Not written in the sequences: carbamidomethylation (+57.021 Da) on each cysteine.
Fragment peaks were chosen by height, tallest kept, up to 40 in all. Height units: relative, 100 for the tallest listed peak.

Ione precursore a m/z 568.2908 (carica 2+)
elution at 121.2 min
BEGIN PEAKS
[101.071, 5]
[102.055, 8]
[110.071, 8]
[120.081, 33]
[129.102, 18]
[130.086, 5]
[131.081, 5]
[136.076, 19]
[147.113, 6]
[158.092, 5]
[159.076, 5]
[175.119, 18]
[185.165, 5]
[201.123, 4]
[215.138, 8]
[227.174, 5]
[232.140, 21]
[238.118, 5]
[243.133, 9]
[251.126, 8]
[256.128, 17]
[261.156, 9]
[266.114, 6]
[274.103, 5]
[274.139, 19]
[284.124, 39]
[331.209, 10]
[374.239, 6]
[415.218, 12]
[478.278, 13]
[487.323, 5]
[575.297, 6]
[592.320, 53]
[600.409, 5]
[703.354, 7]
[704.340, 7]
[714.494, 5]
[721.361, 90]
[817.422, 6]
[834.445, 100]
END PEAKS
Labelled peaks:
175.119  y1
232.140  y2
331.209  y3
478.278  y4
592.320  y5
721.361  y6
834.445  y7
415.218  b4
158.092  y1-NH3
575.297  y5-NH3
703.354  y6-H2O
704.340  y6-NH3
817.422  y7-NH3
284.124  b3-H2O
274.139  a3
215.138  internal LE-CO
243.133  internal LE
102.055  immonium E
120.081  immonium F
Leading candidate: [Formyl]-SSVLENFVGR
Conf.: favoured
Other contenders: S[Formyl]SVLENFVGR (outside chance); SS[Formyl]VLENFVGR (outside chance)

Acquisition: Sample species: Mus musculus. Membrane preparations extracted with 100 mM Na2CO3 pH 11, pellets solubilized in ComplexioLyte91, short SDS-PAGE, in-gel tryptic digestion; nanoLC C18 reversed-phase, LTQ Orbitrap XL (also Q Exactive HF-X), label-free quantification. The sample: genotype: wild type; material: forebrain; extract: integral membrane fraction (carbonate-extracted); time: adult. Protein digestion was performed with trypsin.